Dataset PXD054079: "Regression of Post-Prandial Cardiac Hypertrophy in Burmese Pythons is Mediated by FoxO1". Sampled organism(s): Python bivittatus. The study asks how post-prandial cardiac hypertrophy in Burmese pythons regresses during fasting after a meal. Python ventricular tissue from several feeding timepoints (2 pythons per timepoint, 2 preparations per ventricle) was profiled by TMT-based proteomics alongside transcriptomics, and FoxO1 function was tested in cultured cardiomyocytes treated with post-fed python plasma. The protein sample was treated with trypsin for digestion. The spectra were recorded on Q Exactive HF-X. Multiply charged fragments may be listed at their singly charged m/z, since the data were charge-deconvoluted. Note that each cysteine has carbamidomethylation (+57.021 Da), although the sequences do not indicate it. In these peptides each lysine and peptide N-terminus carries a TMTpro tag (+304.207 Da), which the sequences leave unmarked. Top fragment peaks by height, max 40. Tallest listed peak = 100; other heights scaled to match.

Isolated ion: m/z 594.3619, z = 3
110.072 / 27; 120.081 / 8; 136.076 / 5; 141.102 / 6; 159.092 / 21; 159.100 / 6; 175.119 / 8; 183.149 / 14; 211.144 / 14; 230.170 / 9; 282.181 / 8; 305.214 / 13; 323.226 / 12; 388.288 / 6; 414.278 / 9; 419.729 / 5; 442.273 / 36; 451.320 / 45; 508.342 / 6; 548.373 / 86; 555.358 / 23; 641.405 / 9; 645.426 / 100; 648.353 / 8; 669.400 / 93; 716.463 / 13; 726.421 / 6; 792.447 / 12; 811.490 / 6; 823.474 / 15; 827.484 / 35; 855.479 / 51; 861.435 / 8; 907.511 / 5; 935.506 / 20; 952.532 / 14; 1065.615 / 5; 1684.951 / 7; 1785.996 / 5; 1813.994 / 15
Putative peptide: HINWPLAPPK [99%]
Elemental formula: C73[13C]14H135N17[15N]4O18
Intensity explained: 81%
From protein: ATP-dependent RNA helicase SUPV3L1, mitochondrial (SUPV3L1, A0A9F2KWP5)
Protein positions: 614-623
Residues whose order the peaks leave open: none
Interpreted peaks: 110.07 (imm(H)), 159.09 (imm(W)), 183.15 (int. PL-CO), 211.14 (int. PL), 282.18 (int. PLA), 305.21 (whole tag), 414.28 (a1), 419.73 (b4-NH3^2), 442.27 (b1), 451.32 (y1), 548.37 (y2), 555.36 (b2), 641.41 (a3), 645.43 (y3), 669.40 (b3), 716.46 (y4), 827.48 (a4), 855.48 (b4), 935.51 (b5-NH3), 952.53 (b5), 1065.62 (b6)